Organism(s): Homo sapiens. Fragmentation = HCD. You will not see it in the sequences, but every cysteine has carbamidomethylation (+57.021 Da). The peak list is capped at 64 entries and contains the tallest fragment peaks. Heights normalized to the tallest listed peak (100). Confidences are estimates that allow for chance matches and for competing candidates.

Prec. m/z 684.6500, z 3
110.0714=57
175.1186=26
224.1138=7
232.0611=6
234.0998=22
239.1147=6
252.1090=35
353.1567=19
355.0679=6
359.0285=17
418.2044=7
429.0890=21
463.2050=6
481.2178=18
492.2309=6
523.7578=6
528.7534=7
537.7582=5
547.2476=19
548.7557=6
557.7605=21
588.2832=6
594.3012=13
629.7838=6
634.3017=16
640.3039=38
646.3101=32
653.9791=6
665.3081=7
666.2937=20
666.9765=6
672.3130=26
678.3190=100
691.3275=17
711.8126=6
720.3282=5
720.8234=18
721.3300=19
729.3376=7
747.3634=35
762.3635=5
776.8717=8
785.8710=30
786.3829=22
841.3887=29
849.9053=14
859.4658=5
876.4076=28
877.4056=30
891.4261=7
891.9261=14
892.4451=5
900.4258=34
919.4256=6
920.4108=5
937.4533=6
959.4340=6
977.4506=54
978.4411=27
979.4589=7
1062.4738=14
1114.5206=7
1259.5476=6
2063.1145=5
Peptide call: GGHTQIQAGSHTETVEQDR isolated at M+1, 0.90
Elemental formula: C82H131N29O33
Matched intensity: 73%
Backbone bonds with an ion: 14 of 18
Precursor neutral mass: 2050.928 Da (M+1 peak)
Stretches of unproven order: G1-H3, G9-S10, Q17-D18
Interpreted peaks:
110.07,immonium H
175.12,y1
224.11,a3
234.10,b3-H2O
239.11,internal HT
252.11,b3
353.16,b4
418.20,y3
463.21,b5-H2O
481.22,b5
528.75,b11-H2O++
537.76,b11++
547.25,y4
548.76,y9-H2O++
557.76,y9++
588.28,b12++
594.30,b6
629.78,y11++
646.31,y5
665.31,y12++
678.32,p-H2O+++
720.33,y13-H2O++
720.82,y13-NH3++
721.33,y13-NH3++ iso1
729.34,y13++
747.36,y6
776.87,y14-H2O++
785.87,y14++
841.39,y15-NH3++
849.91,y15++
876.41,y7
877.41,y7 iso1
891.43,y16-H2O++
891.93,y16-NH3++
900.43,y16++
919.43,b10-H2O
920.41,b10-NH3
937.45,b10
959.43,y8-H2O
977.45,y8
1114.52,y9